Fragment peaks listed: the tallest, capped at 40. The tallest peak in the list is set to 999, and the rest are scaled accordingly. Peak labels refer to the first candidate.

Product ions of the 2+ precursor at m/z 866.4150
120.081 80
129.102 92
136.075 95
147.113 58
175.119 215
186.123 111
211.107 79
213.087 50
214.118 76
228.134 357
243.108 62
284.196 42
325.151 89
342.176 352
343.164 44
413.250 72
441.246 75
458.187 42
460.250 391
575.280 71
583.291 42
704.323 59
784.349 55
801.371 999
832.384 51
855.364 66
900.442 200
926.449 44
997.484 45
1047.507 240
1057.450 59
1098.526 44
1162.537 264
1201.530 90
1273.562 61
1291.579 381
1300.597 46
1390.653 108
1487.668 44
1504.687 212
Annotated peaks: 175.119 is y1 +R | 460.250 is y4 +GLD | 575.280 is y5 +D | 704.323 is y6 +E | 801.371 is y7 +P | 900.442 is y8 +V | 1047.507 is y9 +F | 1162.537 is y10 +D | 1291.579 is y11 +E | 1390.653 is y12 +V | 1504.687 is y13 +N | 228.134 is b2 +VQ | 342.176 is b3 +N | 441.246 is b4 +V | 832.384 is b7 +EDF | 784.349 is y7-NH3 | 1273.562 is y11-H2O | 1487.668 is y13-NH3 | 211.107 is b2-NH3 | 325.151 is b3-NH3 | 413.250 is a4 | 186.123 is internal-NV-CO | 214.118 is internal-NV | 243.108 is internal-QN | 343.164 is internal-NVE | 458.187 is internal-NVED | 120.081 is F immonium
First choice: VQNVEDFVPEDGLDR
Probability correct: 0.99
Chemical formula: C74H114N20O28; Precursor error: +2.5 ppm; Intensity explained: 86%; Cleavages seen: 11 of 14; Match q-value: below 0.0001; Protein match: Rab-like protein 6 (Rabl6, Q5U3K5); Species: Mus musculus; Order not fixed by the main ion series: V1-Q2, G12-D14

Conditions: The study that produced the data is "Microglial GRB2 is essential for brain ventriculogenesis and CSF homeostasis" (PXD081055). The sample is from Mus musculus. Protein digestion was performed with trypsin. The mass spectrometer used was Q Exactive Plus, with HCD as the fragmentation method.